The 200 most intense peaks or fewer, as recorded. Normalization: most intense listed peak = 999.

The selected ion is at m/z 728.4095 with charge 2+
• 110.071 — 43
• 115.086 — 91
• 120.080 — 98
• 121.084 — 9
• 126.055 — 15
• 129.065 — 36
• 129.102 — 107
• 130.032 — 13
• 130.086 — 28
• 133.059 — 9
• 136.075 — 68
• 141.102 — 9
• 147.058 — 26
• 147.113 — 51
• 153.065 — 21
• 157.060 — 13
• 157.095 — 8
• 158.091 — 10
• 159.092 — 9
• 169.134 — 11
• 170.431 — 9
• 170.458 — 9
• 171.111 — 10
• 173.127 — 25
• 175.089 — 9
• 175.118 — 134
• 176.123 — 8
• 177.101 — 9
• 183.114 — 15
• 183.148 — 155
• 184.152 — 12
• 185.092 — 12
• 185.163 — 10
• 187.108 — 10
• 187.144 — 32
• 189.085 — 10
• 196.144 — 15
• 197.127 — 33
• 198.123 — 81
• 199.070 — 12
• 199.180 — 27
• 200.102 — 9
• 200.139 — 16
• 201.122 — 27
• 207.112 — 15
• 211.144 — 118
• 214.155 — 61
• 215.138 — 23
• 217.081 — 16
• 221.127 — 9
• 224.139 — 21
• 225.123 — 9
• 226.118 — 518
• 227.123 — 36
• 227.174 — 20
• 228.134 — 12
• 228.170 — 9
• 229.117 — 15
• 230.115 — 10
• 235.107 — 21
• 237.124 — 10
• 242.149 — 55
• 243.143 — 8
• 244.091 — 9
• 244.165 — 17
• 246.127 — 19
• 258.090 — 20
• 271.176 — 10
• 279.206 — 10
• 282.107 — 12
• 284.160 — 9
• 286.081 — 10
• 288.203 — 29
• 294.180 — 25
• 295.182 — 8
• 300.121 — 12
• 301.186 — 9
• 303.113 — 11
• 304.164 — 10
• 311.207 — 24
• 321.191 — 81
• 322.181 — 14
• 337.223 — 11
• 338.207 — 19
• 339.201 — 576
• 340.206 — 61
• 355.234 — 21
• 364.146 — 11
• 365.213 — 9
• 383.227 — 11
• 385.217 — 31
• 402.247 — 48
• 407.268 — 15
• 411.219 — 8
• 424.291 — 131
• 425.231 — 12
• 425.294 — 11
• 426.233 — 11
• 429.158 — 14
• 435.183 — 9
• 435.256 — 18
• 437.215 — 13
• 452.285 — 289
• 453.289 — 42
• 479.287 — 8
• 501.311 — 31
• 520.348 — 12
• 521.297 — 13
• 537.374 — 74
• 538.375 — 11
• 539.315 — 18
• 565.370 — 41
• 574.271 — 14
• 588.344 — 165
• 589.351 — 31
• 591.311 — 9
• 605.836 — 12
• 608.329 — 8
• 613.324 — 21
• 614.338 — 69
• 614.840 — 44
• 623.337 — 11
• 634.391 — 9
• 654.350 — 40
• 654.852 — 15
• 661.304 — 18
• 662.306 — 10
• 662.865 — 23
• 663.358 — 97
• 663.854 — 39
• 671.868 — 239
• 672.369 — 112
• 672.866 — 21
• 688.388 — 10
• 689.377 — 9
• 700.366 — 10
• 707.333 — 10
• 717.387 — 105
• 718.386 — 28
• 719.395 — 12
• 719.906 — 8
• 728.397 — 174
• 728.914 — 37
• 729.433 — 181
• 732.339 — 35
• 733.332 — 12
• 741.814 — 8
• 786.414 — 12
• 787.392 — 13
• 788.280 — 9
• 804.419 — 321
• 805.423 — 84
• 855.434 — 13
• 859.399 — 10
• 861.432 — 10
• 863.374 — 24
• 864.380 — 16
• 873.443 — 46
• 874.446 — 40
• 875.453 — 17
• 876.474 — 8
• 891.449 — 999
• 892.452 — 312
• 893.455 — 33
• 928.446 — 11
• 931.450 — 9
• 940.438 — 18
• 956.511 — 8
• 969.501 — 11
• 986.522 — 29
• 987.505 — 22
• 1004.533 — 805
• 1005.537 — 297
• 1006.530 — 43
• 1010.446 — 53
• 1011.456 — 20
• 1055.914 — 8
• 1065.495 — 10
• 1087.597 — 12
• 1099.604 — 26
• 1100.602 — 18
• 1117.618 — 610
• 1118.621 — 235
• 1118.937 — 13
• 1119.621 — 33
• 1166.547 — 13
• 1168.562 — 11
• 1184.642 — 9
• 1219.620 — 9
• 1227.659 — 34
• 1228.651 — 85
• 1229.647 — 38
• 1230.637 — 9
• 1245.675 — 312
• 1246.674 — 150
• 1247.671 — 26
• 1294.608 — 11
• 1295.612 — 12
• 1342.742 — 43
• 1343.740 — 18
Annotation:
ion	m/z
y1+ +R	175.12
y2+ +L	288.20
y3+ +N	402.25
y4+ +V	501.31
y5+ +S	588.34
y6+ +E	717.39
y7+ +S	804.42
y8+ +S	891.45
y9+ +L	1004.53
y10+ +L	1117.62
y11+ +Q	1245.68
y11++	623.34
y12++ +P	671.87
b2+ +LP	211.14
b3+ +Q	339.20
b4+ +L	452.29
b5+ +L	565.37
y1-NH3+	158.09
y2-NH3+	271.18
y3-NH3+	385.22
y6-NH3+	700.37
y7-H2O+	786.41
y7-NH3+	787.39
y8-H2O+	873.44
y9-H2O+	986.52
y9-NH3+	987.51
y10-H2O+	1099.60
y11-H2O+	1227.66
y11-NH3+	1228.65
y11-H2O++	614.34
y12-H2O++	662.87
y12-NH3++	663.36
b3-H2O+	321.19
b4-NH3+	435.26
b6-H2O+	634.39
a2+	183.15
a3+	311.21
a4+	424.29
a5+	537.37
int LS-CO	173.13
int LS-H2O	183.11
int SV	187.11
int SE-CO	189.09
int PQ-CO	198.12
int SE-H2O	199.07
int LL-CO	199.18
int NL-CO	200.14
int LS	201.12
int QL-CO	214.16
int SE	217.08
int PQ	226.12
int LL	227.17
int NL	228.13
int QL	242.15
int QLL	355.23
int PQLLS	539.32
y1+ 13C	176.12
a2+ 13C	184.15
int PQ 13C	227.12
b3+ 13C	340.21
a4+ 13C	425.29
b4+ 13C	453.29
a5+ 13C	538.38
y5+ 13C	589.35
y11-H2O++ 13C	614.84
y12-NH3++ 13C	663.85
y12++ 13C	672.37
y12++ 13C2	672.87
y6+ 13C	718.39
y6+ 13C2	719.40
y7+ 13C	805.42
y8-H2O+ 13C	874.45
y8-H2O+ 13C2	875.45
y8+ 13C	892.45
y8+ 13C2	893.46
y9+ 13C	1005.54
y10-H2O+ 13C	1100.60
y10+ 13C	1118.62
y10+ 13C2	1119.62
y11-NH3+ 13C	1229.65
y11+ 13C	1246.67
y11+ 13C2	1247.67
Candidate: LPQLLSSESVNLR
Confidence: 99%
Mods: none
Molecular formula: C63H110N18O21
Calculated mass: 1454.8093 Da
Error: -3.3 ppm
Intensity explained: 78%
Cleavages seen: 12 of 12
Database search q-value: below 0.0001
Source protein: Interferon-related developmental regulator 2 (IFRD2, Q12894)
Position in protein: 265-277
Organism: Homo sapiens

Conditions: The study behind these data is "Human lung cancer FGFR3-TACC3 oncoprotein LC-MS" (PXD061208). Sample source (organism): Homo sapiens. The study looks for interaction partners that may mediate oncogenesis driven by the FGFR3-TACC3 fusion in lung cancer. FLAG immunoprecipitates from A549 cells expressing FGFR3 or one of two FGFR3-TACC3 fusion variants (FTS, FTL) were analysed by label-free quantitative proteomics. Recorded for this sample: strain: A549; material: cell lysate immunoprecipitate; genotype: FGFR3 overexpression; extract: anti-FLAG immunoprecipitation. The sample was digested using trypsin. Spectra were recorded on Orbitrap Exploris 480 using HCD fragmentation.